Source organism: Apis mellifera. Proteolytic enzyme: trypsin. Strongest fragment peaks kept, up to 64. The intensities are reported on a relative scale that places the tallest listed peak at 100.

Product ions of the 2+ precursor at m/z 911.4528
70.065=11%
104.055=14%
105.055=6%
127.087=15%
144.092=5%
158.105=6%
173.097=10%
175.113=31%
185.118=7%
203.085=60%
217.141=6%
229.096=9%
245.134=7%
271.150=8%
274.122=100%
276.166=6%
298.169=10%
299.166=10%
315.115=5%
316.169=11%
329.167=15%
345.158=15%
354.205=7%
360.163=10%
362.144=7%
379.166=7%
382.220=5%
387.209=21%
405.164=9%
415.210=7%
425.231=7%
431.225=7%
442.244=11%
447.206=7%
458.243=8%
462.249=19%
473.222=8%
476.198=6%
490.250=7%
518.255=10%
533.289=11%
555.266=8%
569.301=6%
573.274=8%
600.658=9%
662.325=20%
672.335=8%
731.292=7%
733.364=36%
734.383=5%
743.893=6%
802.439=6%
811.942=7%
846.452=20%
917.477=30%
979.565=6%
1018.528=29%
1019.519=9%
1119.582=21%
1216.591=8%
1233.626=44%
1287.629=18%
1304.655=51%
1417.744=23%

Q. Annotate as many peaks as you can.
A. 276.166 y2 +TR, 462.249 y3 +W, 533.289 y4 +A, 662.325 y5 +E, 733.364 y6 +A, 846.452 y7 +I, 917.477 y8 +A, 1018.528 y9 +T, 1119.582 y10 +T, 1233.626 y11 +N, 1304.655 y12 +A, 1417.744 y13 +L, 203.085 b2 +AM, 274.122 b3 +A, 405.164 b4 +M, 518.255 b5 +L, 1216.591 y11-NH3, 1287.629 y12-NH3, 490.250 a5, 217.141 internal-ML-CO, 245.134 internal-ML, 316.169 internal-AML, 387.209 internal-AMLA, 447.206 internal-MAML, 104.055 Imm-M, 1019.519 y9 iso1

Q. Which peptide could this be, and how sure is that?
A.
- AMAMLANTTAIAEAWTR 0.99

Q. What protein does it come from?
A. Tubulin alpha chain (LOC724291, A0A7M7MT55), residues 357 to 373.

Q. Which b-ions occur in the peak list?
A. b2, b3, b4 and b5.

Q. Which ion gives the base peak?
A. The identity of the m/z 274.122 peak is b3: the first 3 residues (AMA), charge 1+.

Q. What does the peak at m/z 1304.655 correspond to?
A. For m/z 1304.655, the assignment is y12: the last 12 residues (ANTTAIAEAWTR), charge 1+.